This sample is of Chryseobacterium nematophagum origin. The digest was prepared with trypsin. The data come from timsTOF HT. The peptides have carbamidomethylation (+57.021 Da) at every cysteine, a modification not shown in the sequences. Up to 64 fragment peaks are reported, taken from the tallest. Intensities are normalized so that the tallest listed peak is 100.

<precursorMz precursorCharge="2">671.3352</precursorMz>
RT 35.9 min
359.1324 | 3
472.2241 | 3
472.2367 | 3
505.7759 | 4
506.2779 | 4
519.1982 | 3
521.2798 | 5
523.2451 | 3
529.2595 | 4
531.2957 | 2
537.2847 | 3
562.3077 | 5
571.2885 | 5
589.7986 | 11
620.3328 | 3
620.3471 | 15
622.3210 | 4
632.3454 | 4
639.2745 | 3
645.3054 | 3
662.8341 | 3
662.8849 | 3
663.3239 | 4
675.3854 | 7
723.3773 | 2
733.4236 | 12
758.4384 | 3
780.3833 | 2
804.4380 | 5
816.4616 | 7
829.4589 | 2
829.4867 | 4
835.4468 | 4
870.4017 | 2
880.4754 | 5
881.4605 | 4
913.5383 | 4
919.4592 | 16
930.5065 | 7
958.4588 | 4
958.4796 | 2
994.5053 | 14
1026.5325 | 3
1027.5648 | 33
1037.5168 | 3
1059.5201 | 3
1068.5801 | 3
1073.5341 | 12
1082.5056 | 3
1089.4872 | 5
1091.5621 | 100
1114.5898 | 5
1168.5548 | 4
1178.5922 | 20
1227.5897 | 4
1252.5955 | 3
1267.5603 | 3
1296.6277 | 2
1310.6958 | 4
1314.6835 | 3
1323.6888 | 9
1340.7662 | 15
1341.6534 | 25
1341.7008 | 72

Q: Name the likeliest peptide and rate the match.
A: YSPNM(+15.99)IVM(+15.99)NLK, secure, 99%

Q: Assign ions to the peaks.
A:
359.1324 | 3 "unknown"
472.2241 | 3 "internal PNM(+15.99)I"
472.2367 | 3 "unknown"
505.7759 | 4 "unknown"
506.2779 | 4 "unknown"
519.1982 | 3 "unknown"
521.2798 | 5 "y4"
523.2451 | 3 "unknown"
529.2595 | 4 "unknown"
531.2957 | 2 "unknown"
537.2847 | 3 "unknown"
562.3077 | 5 "unknown"
571.2885 | 5 "internal PNM(+15.99)IV"
589.7986 | 11 "y10²⁺"
620.3328 | 3 "unknown"
620.3471 | 15 "y5"
622.3210 | 4 "unknown"
632.3454 | 4 "unknown"
639.2745 | 3 "unknown"
645.3054 | 3 "unknown"
662.8341 | 3 "unknown"
662.8849 | 3 "unknown"
663.3239 | 4 "unknown"
675.3854 | 7 "unknown"
723.3773 | 2 "unknown"
733.4236 | 12 "y6"
758.4384 | 3 "unknown"
780.3833 | 2 "unknown"
804.4380 | 5 "unknown"
816.4616 | 7 "y7-CH4SO"
829.4589 | 2 "unknown"
829.4867 | 4 "unknown"
835.4468 | 4 "unknown"
870.4017 | 2 "unknown"
880.4754 | 5 "y7"
881.4605 | 4 "unknown"
913.5383 | 4 "unknown"
919.4592 | 16 "unknown"
930.5065 | 7 "y8-CH4SO"
958.4588 | 4 "unknown"
958.4796 | 2 "unknown"
994.5053 | 14 "y8"
1026.5325 | 3 "unknown"
1027.5648 | 33 "y9-CH4SO"
1037.5168 | 3 "unknown"
1059.5201 | 3 "unknown"
1068.5801 | 3 "unknown"
1073.5341 | 12 "unknown"
1082.5056 | 3 "unknown"
1089.4872 | 5 "unknown"
1091.5621 | 100 "y9"
1114.5898 | 5 "y10-CH4SO"
1168.5548 | 4 "unknown"
1178.5922 | 20 "y10"
1227.5897 | 4 "unknown"
1252.5955 | 3 "unknown"
1267.5603 | 3 "unknown"
1296.6277 | 2 "unknown"
1310.6958 | 4 "unknown"
1314.6835 | 3 "unknown"
1323.6888 | 9 "unknown"
1340.7662 | 15 "unknown"
1341.6534 | 25 "p"
1341.7008 | 72 "unknown"

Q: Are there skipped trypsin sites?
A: Zero missed sites.